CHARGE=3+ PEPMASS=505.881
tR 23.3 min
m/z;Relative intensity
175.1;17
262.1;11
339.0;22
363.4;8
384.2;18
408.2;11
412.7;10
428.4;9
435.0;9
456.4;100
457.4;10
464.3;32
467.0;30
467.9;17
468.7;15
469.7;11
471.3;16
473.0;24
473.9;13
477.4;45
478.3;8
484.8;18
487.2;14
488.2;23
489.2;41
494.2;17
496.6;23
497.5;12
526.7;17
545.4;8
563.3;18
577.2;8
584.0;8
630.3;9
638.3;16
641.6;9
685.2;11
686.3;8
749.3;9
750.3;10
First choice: NRS[Phospho]AEEGEVTESK (prob. 99%)
Molecular formula: C56H95N18O29P; Share of listed intensity explained: 29%; Bonds covered: 7 of 12; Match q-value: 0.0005
Peak identities:
  363.4 y3 +ESK
  464.3 y4 +T
  563.3 y5 +V
  638.3 b5
  384.2 b6++ +E
  412.7 b7++ +G
  477.4 b8++ +E
  526.7 b9++ +V
  577.2 b10++ +T
  685.2 b12++ +ES
  545.4 y5-H2O
  428.4 b8-H3PO4++
  749.3 y7 or b6-H2O

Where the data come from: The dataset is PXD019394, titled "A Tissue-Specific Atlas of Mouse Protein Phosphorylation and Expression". This sample is of Mus musculus origin. Sample details: run type: fraction series; material: testis; extract: phosphopeptides, SCX-IMAC enrichment; fraction: 10. The digesting enzyme was trypsin. Instrument: LTQ Orbitrap, CID. Low-resolution MS/MS; allow 0.5 m/z on fragment masses.